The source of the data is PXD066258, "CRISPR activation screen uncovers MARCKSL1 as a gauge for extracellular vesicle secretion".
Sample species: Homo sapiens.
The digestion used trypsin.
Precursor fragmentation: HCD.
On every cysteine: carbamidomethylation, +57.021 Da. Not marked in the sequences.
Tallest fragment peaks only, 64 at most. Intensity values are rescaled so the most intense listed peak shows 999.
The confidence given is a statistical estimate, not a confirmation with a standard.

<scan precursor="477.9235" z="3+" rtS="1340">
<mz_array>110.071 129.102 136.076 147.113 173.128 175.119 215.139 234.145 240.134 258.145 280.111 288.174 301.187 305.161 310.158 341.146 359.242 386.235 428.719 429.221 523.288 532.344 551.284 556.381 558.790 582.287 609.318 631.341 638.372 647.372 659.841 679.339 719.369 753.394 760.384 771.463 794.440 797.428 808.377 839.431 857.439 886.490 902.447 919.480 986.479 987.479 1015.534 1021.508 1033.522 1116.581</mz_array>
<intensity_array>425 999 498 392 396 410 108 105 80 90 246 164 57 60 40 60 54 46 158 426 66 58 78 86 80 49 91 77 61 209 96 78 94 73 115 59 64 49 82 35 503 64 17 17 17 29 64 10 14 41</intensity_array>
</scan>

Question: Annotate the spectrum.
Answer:
175.119  y1
359.242  y3
771.463  y6
386.235  y6++
886.490  y7
1015.534  y8
1116.581  y9
558.790  y9++
609.318  y10++
659.841  y11++
215.139  b2
808.377  b7
110.071  imm. H

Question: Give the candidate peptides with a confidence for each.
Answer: ITTTEDFKHLAR (0.99)